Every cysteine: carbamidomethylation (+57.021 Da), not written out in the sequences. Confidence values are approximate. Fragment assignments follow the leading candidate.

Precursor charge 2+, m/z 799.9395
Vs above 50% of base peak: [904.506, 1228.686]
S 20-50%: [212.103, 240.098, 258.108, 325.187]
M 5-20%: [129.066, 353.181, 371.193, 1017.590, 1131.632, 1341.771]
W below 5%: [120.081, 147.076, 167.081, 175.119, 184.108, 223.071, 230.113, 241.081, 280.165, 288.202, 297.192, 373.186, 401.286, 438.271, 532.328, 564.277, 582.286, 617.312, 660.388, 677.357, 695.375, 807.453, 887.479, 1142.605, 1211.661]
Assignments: y1+ +R = 175.119 | y2+ +L = 288.202 | y3+ +L = 401.286 | y4+ +M = 532.328 | y5+ +Q = 660.388 | y6+ +F = 807.453 | y7+ +P = 904.506 | y8+ +I = 1017.590 | y9+ +N = 1131.632 | y10+ +P = 1228.686 | y11+ +I = 1341.771 | b2+ +EQ = 258.108 | b3+ +I = 371.193 | b5+ +PN = 582.286 | b6+ +I = 695.375 | y7-NH3+ = 887.479 | y10-NH3+ = 1211.661 | b2-H2O+ = 240.098 | b2-NH3+ = 241.081 | b3-H2O+ = 353.181 | b5-H2O+ = 564.277 | b6-H2O+ = 677.357 | a2+ = 230.113 | int. PN-CO = 184.108 | int. PN = 212.103 | int. IPN = 325.187 | int. PFQ = 373.186 | int. IPNI = 438.271 | int. PFQML = 617.312 | imm. F = 120.081
Top candidate: EQIPNIPFQMLLR
How sure: almost certain
PTMs: none | Formula: C73H119N19O19S | Error: -0.4 ppm | Matched intensity: 94% | Cleavages seen: 11 of 12 | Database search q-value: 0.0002 | Neutral mass: 1597.864 Da

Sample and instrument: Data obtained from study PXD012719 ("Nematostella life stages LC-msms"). Sample species: Nematostella vectensis. Digestion: trypsin. Instrument used: Q Exactive. Fragments with a clear isotope pattern were recalculated as singly charged ions.